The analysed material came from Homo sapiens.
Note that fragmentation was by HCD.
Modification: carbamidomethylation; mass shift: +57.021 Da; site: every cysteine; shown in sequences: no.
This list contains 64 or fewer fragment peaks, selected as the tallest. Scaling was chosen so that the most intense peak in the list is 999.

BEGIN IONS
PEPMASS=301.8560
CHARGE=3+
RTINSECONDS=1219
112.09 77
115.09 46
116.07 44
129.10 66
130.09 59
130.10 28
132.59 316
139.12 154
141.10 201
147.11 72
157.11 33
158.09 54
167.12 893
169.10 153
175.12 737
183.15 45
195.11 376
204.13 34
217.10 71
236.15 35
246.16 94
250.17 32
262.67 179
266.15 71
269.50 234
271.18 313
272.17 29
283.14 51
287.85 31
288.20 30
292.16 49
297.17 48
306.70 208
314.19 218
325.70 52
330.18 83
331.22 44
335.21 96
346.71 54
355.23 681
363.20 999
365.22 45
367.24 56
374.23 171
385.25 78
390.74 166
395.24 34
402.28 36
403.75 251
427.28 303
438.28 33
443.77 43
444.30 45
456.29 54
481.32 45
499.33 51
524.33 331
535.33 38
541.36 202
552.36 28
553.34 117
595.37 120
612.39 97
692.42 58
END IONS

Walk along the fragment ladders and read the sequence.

With a charge of 3+, the precursor at m/z 301.8560 amounts to 902.546 Da as a neutral molecule.

y-ion series, C-terminus onward, starting at 19.018 (water plus a proton):
y1 175.12: +156.10 = R
y2 331.22: +156.10 = R
y3 444.30: +113.08 = L/I
y4 541.36: +97.06 = P
y5 612.39: +71.03 = A
MH+ - last y ion: 291.16 = possibly K + Y (order not shown)

b-ion series, N-terminus onward, starting at 1.007 (a proton):
b2 195.11: +194.10 = tentatively P + P
b3 292.16: +97.05 = P
b4 363.20: +71.04 = A

The steps fix [194.10]PAPLRR, where a mass stands for residues that they leave open. L is written for L/I.

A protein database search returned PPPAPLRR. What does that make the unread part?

194.10 = PP (calculated 194.106)
The peptide's calculated mass is 902.545 Da.

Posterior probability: 0.99
Peak identities: imm R-NH3 112.09, PA-CO internal 141.10, y1-H2O 157.11, y1-NH3 158.09, a2 167.12, PA internal 169.10, y1 175.12, b2 195.11, y4-NH3(2+) 262.67, PPA internal 266.15, y7(3+) 269.50, y4(2+) 271.18, b3 292.16, y5(2+) 306.70, y2-NH3 314.19, y2 331.22, a4 335.21, y6-NH3(2+) 346.71, y6(2+) 355.23, b4 363.20, b7(2+) 365.22, PLR internal 367.24, y7-NH3(2+) 395.24, y7(2+) 403.75, y3-NH3 427.28, APLR internal 438.28, y3 444.30, y4-NH3 524.33, PAPLR internal 535.33, y4 541.36, y5-NH3 595.37, y5 612.39, y6-NH3 692.42